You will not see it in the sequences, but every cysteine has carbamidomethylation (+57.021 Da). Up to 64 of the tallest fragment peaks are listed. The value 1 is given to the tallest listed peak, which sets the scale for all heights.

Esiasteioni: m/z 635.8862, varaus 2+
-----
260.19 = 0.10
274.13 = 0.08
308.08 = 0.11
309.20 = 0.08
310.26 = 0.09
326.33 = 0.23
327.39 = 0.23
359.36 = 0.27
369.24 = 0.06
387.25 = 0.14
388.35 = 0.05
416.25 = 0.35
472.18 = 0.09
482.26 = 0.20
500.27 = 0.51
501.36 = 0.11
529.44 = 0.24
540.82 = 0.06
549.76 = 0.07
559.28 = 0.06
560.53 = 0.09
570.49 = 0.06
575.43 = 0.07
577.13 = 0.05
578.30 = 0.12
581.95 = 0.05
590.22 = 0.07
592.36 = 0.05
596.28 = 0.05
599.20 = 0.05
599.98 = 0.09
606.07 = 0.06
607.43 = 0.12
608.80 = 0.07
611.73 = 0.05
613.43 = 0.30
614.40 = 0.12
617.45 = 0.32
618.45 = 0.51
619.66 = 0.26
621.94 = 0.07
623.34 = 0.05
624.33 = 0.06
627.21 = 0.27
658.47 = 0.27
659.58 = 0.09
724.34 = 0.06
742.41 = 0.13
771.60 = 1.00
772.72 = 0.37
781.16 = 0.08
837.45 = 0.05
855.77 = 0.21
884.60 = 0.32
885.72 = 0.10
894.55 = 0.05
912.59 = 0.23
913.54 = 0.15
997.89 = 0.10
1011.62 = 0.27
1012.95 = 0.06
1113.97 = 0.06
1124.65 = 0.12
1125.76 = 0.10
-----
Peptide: SADLLLEIGVIK, very strong
PTMs: none | Molecular formula: C58H103N13O18 | Error: +2.7 ppm | Bond coverage: 10 of 11 | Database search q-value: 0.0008
Peaks accounted for:
-----
260.19 = 0.10 "y2"
274.13 = 0.08 "b3"
308.08 = 0.11 "none"
309.20 = 0.08 "none"
310.26 = 0.09 "none"
326.33 = 0.23 "none"
327.39 = 0.23 "none"
359.36 = 0.27 "y3"
369.24 = 0.06 "b4-H2O"
387.25 = 0.14 "b4"
388.35 = 0.05 "b4 iso1"
416.25 = 0.35 "y4"
472.18 = 0.09 "none"
482.26 = 0.20 "b5-H2O"
500.27 = 0.51 "b5"
501.36 = 0.11 "b5 iso1"
529.44 = 0.24 "y5"
540.82 = 0.06 "none"
549.76 = 0.07 "none"
559.28 = 0.06 "none"
560.53 = 0.09 "none"
570.49 = 0.06 "none"
575.43 = 0.07 "none"
577.13 = 0.05 "none"
578.30 = 0.12 "none"
581.95 = 0.05 "none"
590.22 = 0.07 "none"
592.36 = 0.05 "y11 2+"
596.28 = 0.05 "none"
599.20 = 0.05 "none"
599.98 = 0.09 "none"
606.07 = 0.06 "none"
607.43 = 0.12 "none"
608.80 = 0.07 "none"
611.73 = 0.05 "none"
613.43 = 0.30 "b6"
614.40 = 0.12 "b6 iso1"
617.45 = 0.32 "none"
618.45 = 0.51 "none"
619.66 = 0.26 "none"
621.94 = 0.07 "none"
623.34 = 0.05 "none"
624.33 = 0.06 "none"
627.21 = 0.27 "precursor-H2O 2+"
658.47 = 0.27 "y6"
659.58 = 0.09 "y6 iso1"
724.34 = 0.06 "none"
742.41 = 0.13 "b7"
771.60 = 1.00 "y7"
772.72 = 0.37 "y7 iso1"
781.16 = 0.08 "none"
837.45 = 0.05 "b8-H2O"
855.77 = 0.21 "none"
884.60 = 0.32 "y8"
885.72 = 0.10 "y8 iso1"
894.55 = 0.05 "b9-H2O"
912.59 = 0.23 "b9"
913.54 = 0.15 "b9 iso1"
997.89 = 0.10 "none"
1011.62 = 0.27 "b10"
1012.95 = 0.06 "none"
1113.97 = 0.06 "none"
1124.65 = 0.12 "b11"
1125.76 = 0.10 "b11 iso1"
-----

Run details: The proteins were cleaved with trypsin. The peptides were measured on LTQ Orbitrap Elite. Low-resolution MS/MS; allow 0.5 m/z on fragment masses.